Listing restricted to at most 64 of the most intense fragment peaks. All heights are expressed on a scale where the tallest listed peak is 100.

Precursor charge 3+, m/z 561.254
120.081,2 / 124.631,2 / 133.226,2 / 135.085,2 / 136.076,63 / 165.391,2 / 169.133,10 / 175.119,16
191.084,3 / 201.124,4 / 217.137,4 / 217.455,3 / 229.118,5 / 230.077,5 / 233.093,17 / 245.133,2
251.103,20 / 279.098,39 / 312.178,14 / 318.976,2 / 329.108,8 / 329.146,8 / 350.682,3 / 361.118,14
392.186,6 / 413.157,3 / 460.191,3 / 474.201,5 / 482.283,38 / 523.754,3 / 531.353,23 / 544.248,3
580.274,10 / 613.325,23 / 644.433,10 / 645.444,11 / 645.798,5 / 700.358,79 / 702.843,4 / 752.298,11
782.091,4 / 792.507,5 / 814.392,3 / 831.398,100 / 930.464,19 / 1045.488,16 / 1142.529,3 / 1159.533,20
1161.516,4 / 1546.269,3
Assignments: 175.119 (y1 +R), 312.178 (y2 +H), 482.283 (y4 +GI), 613.325 (y5 +M), 700.358 (y6 +S), 350.682 (y6^2+), 831.398 (y7 +M), 930.464 (y8 +V), 1045.488 (y9 +D), 1159.533 (y10 +N), 580.274 (y10^2+), 645.798 (y11^2+ +M), 279.098 (b2 +YD), 392.186 (b3 +L), 752.298 (b6 +MND), 251.103 (a2), 201.124 (internal DL-CO), 217.137 (internal LM-CO), 229.118 (internal DL), 230.077 (internal ND), 245.133 (internal LM), 329.146 (internal NDV), 361.118 (internal MND), 474.201 (internal DLMN), 136.076 (Y immonium)
Best hit: YDLMNDVMSMGIHR
P(correct): 0.99
PTMs: none
Share of listed intensity explained: 80%
Cleavages seen: 11 of 13
Observed mass: 1680.740 Da
Residues whose order the peaks leave open: Y1-D2, G11-I12

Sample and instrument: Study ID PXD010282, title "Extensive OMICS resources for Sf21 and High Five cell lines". Species in the dataset: Spodoptera frugiperda and Trichoplusia ni. Recorded for this sample: strain: High Five; material: cells; extract: tryptic peptides, high pH reversed-phase prefractionated; method: MaxQuant Andromeda peak list, HCD FTMS. The peptides result from digestion with trypsin. The software merged each recognised isotope cluster into one peak at charge 1.